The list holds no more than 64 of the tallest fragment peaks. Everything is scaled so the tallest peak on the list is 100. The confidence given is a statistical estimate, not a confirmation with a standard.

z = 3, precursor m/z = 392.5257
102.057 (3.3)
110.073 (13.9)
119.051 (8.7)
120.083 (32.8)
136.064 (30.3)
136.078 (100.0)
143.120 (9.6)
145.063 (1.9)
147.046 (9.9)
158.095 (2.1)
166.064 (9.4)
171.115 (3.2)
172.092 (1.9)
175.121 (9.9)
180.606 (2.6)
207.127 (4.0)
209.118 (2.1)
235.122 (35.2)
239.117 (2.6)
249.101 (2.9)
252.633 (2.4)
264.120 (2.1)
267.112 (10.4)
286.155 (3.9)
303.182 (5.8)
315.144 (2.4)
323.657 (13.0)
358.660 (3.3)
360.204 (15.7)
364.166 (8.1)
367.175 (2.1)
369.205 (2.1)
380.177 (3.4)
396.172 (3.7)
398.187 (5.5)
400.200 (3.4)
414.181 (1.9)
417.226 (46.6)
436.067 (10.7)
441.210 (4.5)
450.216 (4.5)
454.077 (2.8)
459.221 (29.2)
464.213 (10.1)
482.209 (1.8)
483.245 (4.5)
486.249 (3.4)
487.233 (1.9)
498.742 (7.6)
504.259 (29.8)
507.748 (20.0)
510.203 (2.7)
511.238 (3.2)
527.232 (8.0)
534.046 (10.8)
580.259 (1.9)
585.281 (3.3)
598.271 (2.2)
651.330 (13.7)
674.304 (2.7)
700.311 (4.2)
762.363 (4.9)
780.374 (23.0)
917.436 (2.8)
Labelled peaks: {"y1 +R": 175.121, "y3 +GH": 369.205, "y5 +SE": 585.281, "y6 +D": 700.311, "b2 +AV": 171.115, "y1-NH3": 158.095, "a2": 143.120, "immonium E": 102.057, "immonium H": 110.073, "immonium F": 120.083}
Best candidate: AVASFDSEGHR
Posterior probability: 90%
Lower-ranked matches: none found
Modifications: none; Precursor error: +15.8 ppm; Matched intensity: 13%; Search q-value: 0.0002; Precursor neutral mass: 1174.555 Da; Order not shown by the fragments: A1-V2, A3-F5, S7-E8, G9-H10
Probable second peptide in the scan: YPHEFSGGQR, 3+, precursor 393.19. Ions: y2 303.182, y3 360.204, b3 398.187, y4 417.226, y5 504.259, b4 527.232, y6 651.330, b5 674.304, y7 780.374, y8 917.436

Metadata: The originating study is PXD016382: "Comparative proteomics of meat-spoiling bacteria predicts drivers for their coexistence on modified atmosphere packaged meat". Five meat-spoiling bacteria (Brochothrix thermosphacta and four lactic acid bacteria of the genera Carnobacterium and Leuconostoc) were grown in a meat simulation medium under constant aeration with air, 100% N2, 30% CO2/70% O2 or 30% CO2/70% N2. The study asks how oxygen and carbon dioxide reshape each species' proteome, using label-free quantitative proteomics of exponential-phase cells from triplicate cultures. Recorded for this sample: material: bacterial cells; medium: meat simulation medium; time: exponential growth phase. For digestion, trypsin was used. Instrument = Q Exactive HF-X; fragmentation = HCD.